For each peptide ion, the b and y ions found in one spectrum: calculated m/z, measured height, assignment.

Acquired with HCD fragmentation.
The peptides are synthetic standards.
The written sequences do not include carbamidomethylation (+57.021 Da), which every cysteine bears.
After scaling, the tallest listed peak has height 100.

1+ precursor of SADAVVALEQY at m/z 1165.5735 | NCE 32
{159.076, 9} b2
{182.081, 7} y1
{274.103, 42} b3
{310.140, 14} y2
{345.140, 100} b4
{439.182, 3} y3
{444.209, 94} b5
{543.277, 34} b6
{552.266, 1} y4
{614.314, 29} b7
{623.304, 2} y5
{722.372, 1} y6
{727.398, 5} b8
{856.441, 2} b9

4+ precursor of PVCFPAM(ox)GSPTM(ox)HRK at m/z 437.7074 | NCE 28
{147.113, 5} y1
{197.128, 8} b2
{303.214, 2} y2
{344.682, 1} y5(2+)
{357.159, 28} b3
{359.504, 3} y9(3+)
{393.208, 35} y6(2+)
{415.534, 8} y11(3+)
{436.724, 10} y7(2+)
{440.273, 8} y3
{465.235, 55} y8(2+)
{504.228, 100} b4
{538.752, 68} y9(2+)
{574.271, 17} y10(2+)
{587.308, 4} y4
{601.280, 2} b5
{622.797, 5} y11(2+)
{672.317, 27} b6
{688.356, 4} y5
{696.332, 3} y12(2+)
{785.409, 13} y6
{872.441, 1} y7
{929.462, 4} y8

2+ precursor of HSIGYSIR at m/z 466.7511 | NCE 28
{175.119, 11} y1
{225.098, 48} b2
{288.203, 1} y2
{338.182, 6} b3
{375.235, 3} y3
{538.298, 4} y4
{558.267, 1} b5
{595.320, 34} y5
{645.299, 2} b6
{708.404, 68} y6
{758.383, 1} b7
{795.436, 100} y7

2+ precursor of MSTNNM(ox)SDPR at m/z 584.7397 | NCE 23
{272.172, 100} y2
{474.231, 3} y4
{475.703, 14} y8(2+)
{519.219, 7} y9(2+)
{621.266, 4} y5
{735.309, 7} y6
{849.352, 6} y7
{897.308, 45} b8
{950.400, 8} y8
{1037.432, 10} y9

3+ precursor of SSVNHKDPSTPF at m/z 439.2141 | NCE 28
{166.086, 13} y1
{175.071, 13} b2
{263.139, 100} y2
{274.140, 1} b3
{327.172, 1} b6(2+)
{364.187, 2} y3
{384.685, 6} b7(2+)
{388.183, 2} b4
{433.212, 9} b8(2+)
{464.730, 1} y8(2+)
{476.728, 7} b9(2+)
{521.751, 1} y9(2+)
{525.242, 8} b5
{527.252, 42} b10(2+)
{548.271, 1} y5
{571.285, 1} y10(2+)
{575.778, 1} b11(2+)
{614.801, 1} y11(2+)
{653.337, 2} b6
{768.363, 11} b7
{865.416, 4} b8
{952.448, 1} b9

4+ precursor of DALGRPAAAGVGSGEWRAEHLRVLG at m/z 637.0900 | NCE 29
{187.071, 15} b2
{189.123, 4} y2
{300.155, 5} b3
{376.706, 2} b8(2+)
{412.225, 4} b9(2+)
{440.735, 9} b10(2+)
{490.270, 3} b11(2+)
{503.936, 3} y13(3+)
{513.278, 2} b5
{518.780, 3} b12(2+)
{522.943, 5} y14(3+)
{555.966, 4} y15(3+)
{574.961, 5} b18(3+)
{574.973, 5} y16(3+)
{617.975, 2} b19(3+)
{618.852, 8} y10(2+)
{681.368, 2} b7
{683.373, 2} y11(2+)
{701.356, 5} b21(3+)
{711.884, 15} y12(2+)
{730.394, 2} y21(3+)
{749.402, 39} y22(3+)
{752.405, 9} b8
{755.400, 19} y13(2+)
{783.910, 100} y14(2+)
{787.096, 54} y23(3+)
{823.442, 7} b9
{833.445, 10} y15(2+)
{861.955, 25} y16(2+)
{880.464, 30} b10
{897.474, 4} y17(2+)

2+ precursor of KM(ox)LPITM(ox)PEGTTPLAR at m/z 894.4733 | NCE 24
{175.119, 18} y1
{276.138, 22} b2
{389.222, 73} b3
{456.293, 15} y4
{557.341, 13} y5
{599.359, 13} b5
{700.366, 53} y13(2+)
{715.410, 14} y7
{756.908, 38} y14(2+)
{847.442, 35} b7
{941.505, 100} y9
{1088.541, 16} y10
{1189.588, 24} y11
{1399.725, 100} y13
{1512.809, 21} y14
{1613.828, 8} b15

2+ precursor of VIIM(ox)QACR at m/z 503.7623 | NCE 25
{175.119, 5} y1
{213.160, 54} b2
{326.244, 9} b3
{335.150, 7} y2
{341.144, 9} y5(2+)
{397.686, 96} y6(2+)
{406.187, 11} y3
{454.228, 16} y7(2+)
{473.279, 5} b4
{534.245, 29} y4
{601.338, 2} b5
{672.375, 2} b6
{681.281, 49} y5
{794.365, 100} y6
{832.406, 1} b7
{907.449, 8} y7

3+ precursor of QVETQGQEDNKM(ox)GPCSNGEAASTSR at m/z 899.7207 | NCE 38
{175.119, 20} y1
{228.134, 28} b2
{262.151, 14} y2
{357.177, 20} b3
{363.199, 12} y3
{450.231, 39} y4
{521.268, 28} y5
{592.305, 56} y6
{618.767, 11} y12(2+)
{721.348, 7} y7
{778.369, 52} y8
{841.865, 7} y16(2+)
{892.412, 27} y9
{899.378, 7} y17(2+)
{963.899, 8} y18(2+)
{979.444, 50} y10
{1139.475, 28} y11
{1236.527, 39} y12
{1293.549, 100} y13
{1440.584, 10} y14